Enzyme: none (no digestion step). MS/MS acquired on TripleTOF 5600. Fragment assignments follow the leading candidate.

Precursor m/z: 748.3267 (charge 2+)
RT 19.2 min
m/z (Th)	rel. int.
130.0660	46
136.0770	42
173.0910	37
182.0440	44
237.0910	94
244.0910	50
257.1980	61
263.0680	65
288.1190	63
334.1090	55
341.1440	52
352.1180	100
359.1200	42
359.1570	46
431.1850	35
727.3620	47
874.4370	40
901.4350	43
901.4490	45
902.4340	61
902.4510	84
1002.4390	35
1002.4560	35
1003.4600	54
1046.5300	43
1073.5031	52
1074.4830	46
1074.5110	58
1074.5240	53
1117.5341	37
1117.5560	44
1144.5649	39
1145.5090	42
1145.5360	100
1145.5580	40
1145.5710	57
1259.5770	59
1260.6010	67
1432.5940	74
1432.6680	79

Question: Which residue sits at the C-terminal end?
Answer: A, alanine.

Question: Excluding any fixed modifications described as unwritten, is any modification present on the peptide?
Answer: Yes, the following: oxidation on M12.

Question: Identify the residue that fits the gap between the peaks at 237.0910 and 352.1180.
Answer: Observed difference: 115.0270. Matching residue: aspartate (D). Residue mass: 115.0269.

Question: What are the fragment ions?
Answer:
237.0910 → y2
352.1180 → y3
244.0910 → b2
359.1200 → b3
901.4350 → b7
1002.4560 → b8
1073.5031 → b9
1144.5649 → b10
1259.5770 → b11
173.0910 → y2-CH4SO
288.1190 → y3-CH4SO
334.1090 → y3-H2O
359.1570 → y4-CH4SO
1074.5110 → b9 13C
1074.5240 → b9 13C
1145.5580 → b10 13C
1260.6010 → b11 13C

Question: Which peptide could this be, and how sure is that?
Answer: NEDLRSWTAADM(+15.99)A
Confidence: confident, 99%